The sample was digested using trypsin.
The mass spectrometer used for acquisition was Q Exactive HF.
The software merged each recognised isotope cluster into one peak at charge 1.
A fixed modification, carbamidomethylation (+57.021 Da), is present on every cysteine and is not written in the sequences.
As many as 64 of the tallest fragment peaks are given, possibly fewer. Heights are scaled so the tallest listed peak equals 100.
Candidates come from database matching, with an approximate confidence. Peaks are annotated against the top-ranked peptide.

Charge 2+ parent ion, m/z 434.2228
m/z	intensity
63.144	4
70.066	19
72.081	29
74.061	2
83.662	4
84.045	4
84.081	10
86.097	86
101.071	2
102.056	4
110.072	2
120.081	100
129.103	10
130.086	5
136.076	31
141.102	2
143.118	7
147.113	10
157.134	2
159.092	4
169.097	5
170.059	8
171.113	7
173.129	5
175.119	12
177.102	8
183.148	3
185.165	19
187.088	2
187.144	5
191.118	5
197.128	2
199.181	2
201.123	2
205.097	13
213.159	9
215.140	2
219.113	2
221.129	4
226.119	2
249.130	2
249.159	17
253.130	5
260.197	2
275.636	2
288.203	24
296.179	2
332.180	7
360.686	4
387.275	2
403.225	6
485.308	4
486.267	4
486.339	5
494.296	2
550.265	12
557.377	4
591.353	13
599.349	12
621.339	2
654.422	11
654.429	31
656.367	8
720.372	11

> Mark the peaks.
175.119 = y1, 288.203 = y2, 403.225 = y3, 550.265 = y4, 275.636 = y4++, 332.180 = y5++, 720.372 = y6, 360.686 = y6++, 205.097 = b2, 486.267 = y4-CH4SO, 599.349 = y5-CH4SO, 656.367 = y6-CH4SO, 187.088 = b2-H2O, 177.102 = a2, 143.118 = internal GL-CO, 171.113 = internal GL, 86.097 = imm. L/I, 120.081 = imm. F

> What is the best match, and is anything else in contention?
FGLM(ox)DLR, confident, 99%

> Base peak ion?
Ion imm. F is the peak at m/z 120.081: the immonium ion of phenylalanine.

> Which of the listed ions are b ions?
b2.

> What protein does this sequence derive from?
ABC transporter C family member 1 (ABCC1, Q9C8G9), residues 1305 to 1311; it is shared, with other genes numbering 6.

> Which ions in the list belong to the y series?
y1, y2, y3, y4, y5 and y6.